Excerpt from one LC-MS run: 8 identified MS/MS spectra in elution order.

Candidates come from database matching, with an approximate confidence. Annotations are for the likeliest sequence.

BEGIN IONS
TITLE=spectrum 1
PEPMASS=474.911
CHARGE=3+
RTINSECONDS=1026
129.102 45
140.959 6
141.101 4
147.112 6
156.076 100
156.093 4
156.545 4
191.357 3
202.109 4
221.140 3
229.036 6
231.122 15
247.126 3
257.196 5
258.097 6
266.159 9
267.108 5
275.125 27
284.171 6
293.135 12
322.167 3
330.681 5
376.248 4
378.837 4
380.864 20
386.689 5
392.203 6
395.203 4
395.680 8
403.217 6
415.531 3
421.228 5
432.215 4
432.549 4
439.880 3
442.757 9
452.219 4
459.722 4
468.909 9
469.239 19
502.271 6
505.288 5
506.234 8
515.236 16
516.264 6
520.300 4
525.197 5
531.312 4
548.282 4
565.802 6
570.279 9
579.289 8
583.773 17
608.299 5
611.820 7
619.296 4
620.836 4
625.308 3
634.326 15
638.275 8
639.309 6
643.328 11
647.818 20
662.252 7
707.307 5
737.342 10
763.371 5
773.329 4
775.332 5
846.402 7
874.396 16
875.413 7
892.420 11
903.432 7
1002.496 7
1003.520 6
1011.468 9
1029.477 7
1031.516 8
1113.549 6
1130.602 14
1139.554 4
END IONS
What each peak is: b(2)^2 = 129.102 | y(1) = 156.076 | b(2) = 257.196 | b(4)^2 = 266.159 | int. HE = 267.108 | y(2)-18 = 275.125 | y(2) = 293.135 | b(5)-17^2 = 322.167 | b(5)^2 = 330.681 | b(3)-18 = 376.248 | b(6)-17^2 = 386.689 | y(3) = 392.203 | b(6)^2 = 395.203 | int. KHH = 403.217 | y(10)^3 = 432.215 | y(10)^3 13C = 432.549 | b(7)^2 = 459.722 | prec-18^3 = 468.909 | prec-17^3 = 469.239 | y(4) = 505.288 | y(8)-18^2 = 506.234 | y(8)^2 = 515.236 | b(8)^2 = 516.264 | b(4) = 531.312 | b(9)^2 = 565.802 | y(9)^2 = 583.773 | y(5) = 634.326 | y(10)-17^2 = 639.309 | b(5)-17 = 643.328 | y(10)^2 = 647.818 | y(6) = 763.371 | y(7)-18 = 874.396 | y(7) = 892.420 | y(8)-18 = 1011.468 | y(8) = 1029.477 | b(8) = 1031.516 | b(9)-17 = 1113.549 | b(9) = 1130.602
Peptide: KKHHEEEIVHH (almost certain)

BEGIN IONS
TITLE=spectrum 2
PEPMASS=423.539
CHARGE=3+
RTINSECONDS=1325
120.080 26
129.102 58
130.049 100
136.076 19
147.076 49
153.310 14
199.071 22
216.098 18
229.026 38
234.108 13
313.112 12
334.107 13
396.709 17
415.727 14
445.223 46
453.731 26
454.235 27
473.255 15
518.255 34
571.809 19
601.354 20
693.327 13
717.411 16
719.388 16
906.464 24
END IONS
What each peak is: Imm-F = 120.080 | y(1)-17 = 130.049 | y(1) = 147.076 | y(2)-18 = 216.098 | y(2) = 234.108 | b(6)^2 = 396.709 | b(7)-17^2 = 445.223 | b(7)^2 = 453.731 | b(7)^2 13C = 454.235 | b(8)^2 = 518.255 | b(7) = 906.464
Peptide: KVRFC[+57.0215]TNESQ (highly likely)

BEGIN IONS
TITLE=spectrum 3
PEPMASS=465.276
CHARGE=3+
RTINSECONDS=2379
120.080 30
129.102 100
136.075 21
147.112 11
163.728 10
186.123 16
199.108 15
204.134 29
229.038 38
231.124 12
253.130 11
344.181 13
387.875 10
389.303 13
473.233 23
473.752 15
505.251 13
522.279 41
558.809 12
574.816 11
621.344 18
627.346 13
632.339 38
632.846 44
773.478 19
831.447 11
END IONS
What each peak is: b(2)-18^2 = 120.080 | y(1)-18 = 129.102 | y(1) = 147.112 | y(2)-18 = 186.123 | y(2) = 204.134 | b(4)-17^2 = 253.130 | int. IET = 344.181 | b(8)-18^2 = 473.752 | b(4)-17 = 505.251 | b(4) = 522.279 | b(5) = 621.344 | y(7) = 773.478
Peptide: KQQHVIETLIGK (highly likely)

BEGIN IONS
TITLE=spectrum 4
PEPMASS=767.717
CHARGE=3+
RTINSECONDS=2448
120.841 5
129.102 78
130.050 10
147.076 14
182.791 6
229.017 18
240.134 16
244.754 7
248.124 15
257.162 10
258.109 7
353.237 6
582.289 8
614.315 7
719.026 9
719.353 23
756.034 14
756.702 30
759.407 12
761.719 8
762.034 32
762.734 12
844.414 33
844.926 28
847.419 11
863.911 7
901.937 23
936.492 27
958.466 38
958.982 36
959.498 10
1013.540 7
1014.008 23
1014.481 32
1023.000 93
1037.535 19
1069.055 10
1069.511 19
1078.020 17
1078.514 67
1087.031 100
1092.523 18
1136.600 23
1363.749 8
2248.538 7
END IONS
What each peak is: y(1)-17 = 130.050 | y(1) = 147.076 | b(2)-17 = 240.134 | y(2) = 248.124 | b(2) = 257.162 | int. QE = 258.109 | b(5) = 614.315 | b(12)-17^2 = 719.353 | prec-18^3 = 761.719 | prec-17^3 = 762.034 | y(14)^2 = 844.414 | y(7) = 847.419 | y(15)^2 = 901.937 | y(16)^2 = 958.466 | y(17)-18^2 = 1014.008 | y(17)-17^2 = 1014.481 | y(17)^2 = 1023.000 | b(18)-18^2 = 1069.055 | b(18)-17^2 = 1069.511 | b(18)^2 = 1078.020 | y(18)-17^2 = 1078.514 | y(18)^2 = 1087.031
Peptide: KQEIDNARELQEQRDSLTQ (highly likely)

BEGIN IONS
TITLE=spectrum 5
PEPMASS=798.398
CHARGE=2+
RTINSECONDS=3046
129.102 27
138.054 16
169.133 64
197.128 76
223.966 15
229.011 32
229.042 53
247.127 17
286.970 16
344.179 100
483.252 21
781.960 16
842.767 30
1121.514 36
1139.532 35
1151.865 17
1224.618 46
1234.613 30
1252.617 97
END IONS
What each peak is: int. PV-28 = 169.133 | int. PV = 197.128 | y(2) = 247.127 | y(3) = 344.179 | b(5) = 483.252 | b(12)-18 = 1121.514 | b(12) = 1139.532 | a(13) = 1224.618 | b(13)-18 = 1234.613 | b(13) = 1252.617
Peptide: KGAPEPGTQDASIPVE (highly likely)

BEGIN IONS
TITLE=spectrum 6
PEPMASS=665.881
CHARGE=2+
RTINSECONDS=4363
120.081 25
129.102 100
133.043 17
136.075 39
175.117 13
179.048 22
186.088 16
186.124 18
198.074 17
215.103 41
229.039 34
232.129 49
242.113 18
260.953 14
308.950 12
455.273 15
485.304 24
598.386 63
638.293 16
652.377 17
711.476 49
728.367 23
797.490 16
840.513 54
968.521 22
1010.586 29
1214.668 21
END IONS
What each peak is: int. AN = 186.088 | y(2)-17 = 215.103 | y(2) = 232.129 | b(9)-18^2 = 455.273 | b(5) = 485.304 | b(6) = 598.386 | b(7) = 711.476 | b(8) = 840.513 | b(10)-18 = 1010.586
Peptide: KLTAALLESTANV (highly likely)

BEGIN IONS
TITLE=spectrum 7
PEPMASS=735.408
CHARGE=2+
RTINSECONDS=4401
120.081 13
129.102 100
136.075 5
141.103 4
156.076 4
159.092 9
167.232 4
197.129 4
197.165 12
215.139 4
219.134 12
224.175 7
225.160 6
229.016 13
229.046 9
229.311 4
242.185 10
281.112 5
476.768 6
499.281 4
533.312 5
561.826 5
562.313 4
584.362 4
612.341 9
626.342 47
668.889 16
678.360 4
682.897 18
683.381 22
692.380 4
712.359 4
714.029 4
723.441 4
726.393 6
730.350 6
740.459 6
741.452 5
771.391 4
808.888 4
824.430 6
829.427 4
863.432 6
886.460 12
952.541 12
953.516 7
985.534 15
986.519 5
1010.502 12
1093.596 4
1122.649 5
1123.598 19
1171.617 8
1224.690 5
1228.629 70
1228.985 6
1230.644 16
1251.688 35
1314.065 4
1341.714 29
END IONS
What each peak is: Imm-W = 159.092 | y(2) = 219.134 | b(2)-18 = 224.175 | b(2)-17 = 225.160 | b(2) = 242.185 | b(8)^2 = 476.768 | int. GWVR = 499.281 | b(9)^2 = 533.312 | b(10)^2 = 561.826 | b(5) = 584.362 | b(11)^2 = 626.342 | b(12)^2 = 682.897 | y(7)-18 = 712.359 | b(6)-17 = 723.441 | prec-18^2 = 726.393 | y(7) = 730.350 | b(6) = 740.459 | y(8) = 886.460 | b(8) = 952.541 | y(9) = 985.534 | b(10) = 1122.649 | y(10) = 1171.617 | y(11) = 1228.629 | b(11) = 1251.688 | y(12) = 1341.714
Peptide: KLGWVRPDLGELS (almost certain)

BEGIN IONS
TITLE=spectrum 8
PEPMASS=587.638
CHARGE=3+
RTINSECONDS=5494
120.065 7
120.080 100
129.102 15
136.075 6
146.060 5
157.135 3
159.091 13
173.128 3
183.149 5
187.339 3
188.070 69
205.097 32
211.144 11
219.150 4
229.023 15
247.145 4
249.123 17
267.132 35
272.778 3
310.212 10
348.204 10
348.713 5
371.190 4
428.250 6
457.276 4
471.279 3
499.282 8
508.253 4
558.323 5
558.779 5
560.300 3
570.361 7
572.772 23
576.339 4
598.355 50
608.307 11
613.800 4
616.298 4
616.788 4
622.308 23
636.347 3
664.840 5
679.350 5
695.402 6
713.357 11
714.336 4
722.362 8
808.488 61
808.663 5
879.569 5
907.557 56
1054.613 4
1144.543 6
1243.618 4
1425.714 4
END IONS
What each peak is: Imm-W = 159.091 | y(1) = 205.097 | b(9)^2 = 508.253 | b(10)^2 = 572.772 | b(11)-17^2 = 613.800 | b(11)^2 = 622.308 | b(13)-18^2 = 713.357 | b(13)^2 = 722.362 | b(10) = 1144.543 | b(11) = 1243.618 | b(13)-18 = 1425.714
Peptide: KDEVAARMNEVISLW (highly likely)
Probably mixed in: KADIAVPLVFT, 2+, precursor 587.35. Ions: y(1) = 120.065 | y(2) = 267.132 | b(4) = 428.250 | y(5) = 576.339 | b(6) = 598.355 | b(8) = 808.488 | b(9) = 907.557

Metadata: Organism(s): Homo sapiens. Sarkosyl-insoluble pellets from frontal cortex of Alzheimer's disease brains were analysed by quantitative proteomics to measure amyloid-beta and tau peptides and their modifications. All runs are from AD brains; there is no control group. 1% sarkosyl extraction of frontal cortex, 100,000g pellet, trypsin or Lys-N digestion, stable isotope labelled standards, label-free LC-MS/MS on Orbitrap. Sample details: material: frontal cortex; clinical group: Alzheimer's disease. For digestion, Lys-N was used. Fragmentation by HCD; spectra measured on Orbitrap Eclipse.